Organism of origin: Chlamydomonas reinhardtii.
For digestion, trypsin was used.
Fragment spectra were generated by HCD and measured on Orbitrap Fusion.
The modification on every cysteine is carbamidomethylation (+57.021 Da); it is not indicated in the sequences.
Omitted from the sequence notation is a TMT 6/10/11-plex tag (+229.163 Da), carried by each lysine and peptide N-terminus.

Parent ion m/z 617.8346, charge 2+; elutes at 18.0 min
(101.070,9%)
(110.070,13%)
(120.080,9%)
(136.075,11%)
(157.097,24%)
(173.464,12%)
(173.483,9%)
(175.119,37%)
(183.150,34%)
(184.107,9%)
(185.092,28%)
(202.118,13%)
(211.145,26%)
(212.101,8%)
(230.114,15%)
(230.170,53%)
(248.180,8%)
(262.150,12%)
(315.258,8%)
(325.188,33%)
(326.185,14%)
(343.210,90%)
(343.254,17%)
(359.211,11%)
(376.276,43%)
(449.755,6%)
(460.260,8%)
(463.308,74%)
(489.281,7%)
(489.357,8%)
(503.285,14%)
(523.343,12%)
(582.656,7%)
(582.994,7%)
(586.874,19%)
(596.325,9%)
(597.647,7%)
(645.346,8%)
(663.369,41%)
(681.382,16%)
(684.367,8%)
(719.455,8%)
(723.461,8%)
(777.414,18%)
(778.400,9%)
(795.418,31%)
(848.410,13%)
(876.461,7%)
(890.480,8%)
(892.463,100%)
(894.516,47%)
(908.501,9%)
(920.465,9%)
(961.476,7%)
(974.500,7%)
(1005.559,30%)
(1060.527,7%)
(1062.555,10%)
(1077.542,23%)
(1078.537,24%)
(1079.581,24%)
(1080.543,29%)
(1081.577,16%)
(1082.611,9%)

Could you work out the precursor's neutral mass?
Subtract 1.00728 from the m/z and multiply the result by 2: 1233.655 Da.

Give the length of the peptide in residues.
Residues: 9.

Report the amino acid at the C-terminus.
R, arginine.

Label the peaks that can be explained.
mz,ion
120.08,imm F
175.12,y1
230.17,tag ion
326.19,y3-NH3
343.21,y3
359.21,b1
460.26,b2
876.46,y8
892.46,b6

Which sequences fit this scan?
ETLGFDPAR
Match probability: 0.85
Could also be: anything else (0.15)

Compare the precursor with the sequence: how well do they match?
The deviation from the calculated m/z of 617.8351 is -0.8 ppm.

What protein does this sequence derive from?
EF-hand domain-containing protein (CHLRE_01g016300v5, A0A2K3E5V6), residues 239 to 247.

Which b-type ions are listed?
b1, b2 and b6.